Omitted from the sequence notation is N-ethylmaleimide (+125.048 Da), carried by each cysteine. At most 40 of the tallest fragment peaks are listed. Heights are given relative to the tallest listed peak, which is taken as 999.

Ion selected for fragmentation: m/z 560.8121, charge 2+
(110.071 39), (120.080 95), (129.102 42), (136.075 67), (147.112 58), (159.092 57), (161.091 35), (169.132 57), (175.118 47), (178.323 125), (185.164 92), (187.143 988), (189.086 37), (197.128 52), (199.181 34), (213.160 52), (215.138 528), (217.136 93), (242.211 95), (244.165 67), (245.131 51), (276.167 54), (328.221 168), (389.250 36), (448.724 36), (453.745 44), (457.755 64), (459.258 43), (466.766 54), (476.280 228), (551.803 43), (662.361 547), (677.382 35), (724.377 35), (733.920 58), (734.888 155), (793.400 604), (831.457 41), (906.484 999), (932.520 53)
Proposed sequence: TIIMWSLTR
Estimated confidence: very high
Competing matches: none close
Modifications: none; Chemical formula: C51H85N13O13S; Precursor error: -1.3 ppm; Share of listed intensity explained: 76%; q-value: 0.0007; Neutral mass: 1119.610 Da
Fragment annotation:
y1 175.118
y2 276.167
y3 389.250
y4 476.280
y5 662.361
y6 793.400
y7 906.484
y7^2 453.745
b2 215.138
b3 328.221
b4 459.258
b2-18 197.128
a2 187.143
prec-18^2 551.803
internal IM-28 217.136
internal IM 245.131
immonium W 159.092

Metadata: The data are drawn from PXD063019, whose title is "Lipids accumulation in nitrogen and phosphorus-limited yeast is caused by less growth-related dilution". Species in the dataset: Yarrowia lipolytica and Rhodotorula toruloides. Conditions of this sample: strain: IFO0880; material: cells; method: label-free data-dependent acquisition, Orbitrap Fusion Lumos. Proteolytic enzyme: trypsin. Peptide fragmentation: HCD.